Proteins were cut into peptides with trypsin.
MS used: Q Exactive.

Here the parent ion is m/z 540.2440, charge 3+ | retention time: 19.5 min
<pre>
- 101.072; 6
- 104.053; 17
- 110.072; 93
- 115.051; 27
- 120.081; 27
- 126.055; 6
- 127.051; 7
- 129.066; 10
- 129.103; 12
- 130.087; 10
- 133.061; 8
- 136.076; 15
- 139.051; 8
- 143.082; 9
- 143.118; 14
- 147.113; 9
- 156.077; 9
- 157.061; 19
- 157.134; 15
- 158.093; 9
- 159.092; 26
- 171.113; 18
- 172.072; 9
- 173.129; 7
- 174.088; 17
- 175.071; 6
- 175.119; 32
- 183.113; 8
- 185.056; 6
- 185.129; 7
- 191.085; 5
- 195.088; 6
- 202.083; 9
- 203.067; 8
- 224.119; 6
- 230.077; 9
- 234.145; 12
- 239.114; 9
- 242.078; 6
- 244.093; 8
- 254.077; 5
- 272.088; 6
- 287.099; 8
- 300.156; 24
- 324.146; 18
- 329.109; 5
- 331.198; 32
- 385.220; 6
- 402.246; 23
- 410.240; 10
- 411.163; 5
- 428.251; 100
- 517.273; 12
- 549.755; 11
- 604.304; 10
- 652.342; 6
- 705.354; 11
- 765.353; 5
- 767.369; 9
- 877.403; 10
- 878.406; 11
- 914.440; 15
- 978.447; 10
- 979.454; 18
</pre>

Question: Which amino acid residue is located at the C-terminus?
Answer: Lysine, written K.

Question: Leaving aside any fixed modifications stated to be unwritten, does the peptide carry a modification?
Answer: No modifications to list.

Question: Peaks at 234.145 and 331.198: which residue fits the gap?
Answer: Gap 97.053: proline (P), residue mass 97.053.

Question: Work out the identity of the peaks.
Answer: 147.113 is y1 +K, 234.145 is y2 +S, 331.198 is y3 +P, 428.251 is y4 +P, 652.342 is y6 +SH, 767.369 is y7 +D, 914.440 is y8 +F, 171.113 is b2 +LG, 129.103 is y1-H2O, 130.087 is y1-NH3, 410.240 is y4-H2O, 143.118 is a2, 115.051 is int(GG), 157.061 is int(SS-H2O), 172.072 is int(GGG), 175.071 is int(SS), 185.056 is int(DS-H2O), 203.067 is int(DS), 230.077 is int(GGD), 287.099 is int(GGGD), 104.053 is imm(M), 110.072 is imm(H), 120.081 is imm(F)

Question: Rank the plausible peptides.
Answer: LGGGDSSMFDSHPPSK
Conf.: firm
Probable second peptide in the scan: NSLWHTGDTSDQVR (3+), giving 175.119 is y1, 202.083 is b2, 402.246 is y3, 517.273 is y4, 604.304 is y5, 705.354 is y6, 877.403 is y8, 978.447 is y9